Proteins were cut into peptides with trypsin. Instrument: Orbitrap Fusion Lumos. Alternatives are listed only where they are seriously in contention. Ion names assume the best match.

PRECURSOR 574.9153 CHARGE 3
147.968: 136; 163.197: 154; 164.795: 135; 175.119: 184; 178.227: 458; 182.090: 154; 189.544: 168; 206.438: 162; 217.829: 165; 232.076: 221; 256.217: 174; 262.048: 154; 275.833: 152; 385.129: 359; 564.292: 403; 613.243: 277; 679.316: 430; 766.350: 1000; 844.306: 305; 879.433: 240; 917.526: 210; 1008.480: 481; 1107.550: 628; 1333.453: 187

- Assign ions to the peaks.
  175.119 = y1 +R; 564.292 = y4 +NQF; 679.316 = y5 +D; 766.350 = y6 +S; 879.433 = y7 +I; 1008.480 = y8 +E; 1107.550 = y9 +V; 232.076 = b2 +AC[Carbamidomethyl]; 844.306 = b7; 385.129 = int(SC[Carbamidomethyl]H)

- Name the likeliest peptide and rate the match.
  AC[Carbamidomethyl]SC[Carbamidomethyl]HVEISDNQFR, secure, 99%

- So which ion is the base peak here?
  m/z 766.350: y6, the last 6 residues (SDNQFR), charge 1+.

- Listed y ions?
  y1, y4, y5, y6, y7, y8 and y9.

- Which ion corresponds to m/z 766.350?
  You are looking at y6 at m/z 766.350, which corresponds to the last 6 residues (SDNQFR), charge 1+.